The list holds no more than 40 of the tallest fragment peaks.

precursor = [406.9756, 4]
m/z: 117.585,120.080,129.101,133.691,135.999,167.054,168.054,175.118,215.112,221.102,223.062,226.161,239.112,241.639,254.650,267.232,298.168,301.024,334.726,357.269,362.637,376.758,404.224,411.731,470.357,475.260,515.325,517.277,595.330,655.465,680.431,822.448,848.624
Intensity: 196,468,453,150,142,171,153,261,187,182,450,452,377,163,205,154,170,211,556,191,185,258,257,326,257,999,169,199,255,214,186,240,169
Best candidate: RLHTSLNQTVAATGR
How sure: strong
Could also be: none in contention
Mods: none | Elemental formula: C67H117N25O22 | Precursor error: -4.4 ppm | Share of listed intensity explained: 34% | Source protein: DNA polymerase I (polA, A0A0K2GIU7)
Fragment matches:
175.12,y1
404.22,y4
475.26,y5
254.65,b4²⁺
595.33,b5
298.17,b5²⁺
822.45,b7
411.73,b7²⁺
215.11,y2-NH3
517.28,b9-H2O²⁺

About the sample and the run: The sample comes from Nitrospira moscoviensis. The peptides come from proteins digested with trypsin. Spectrometer: Q Exactive.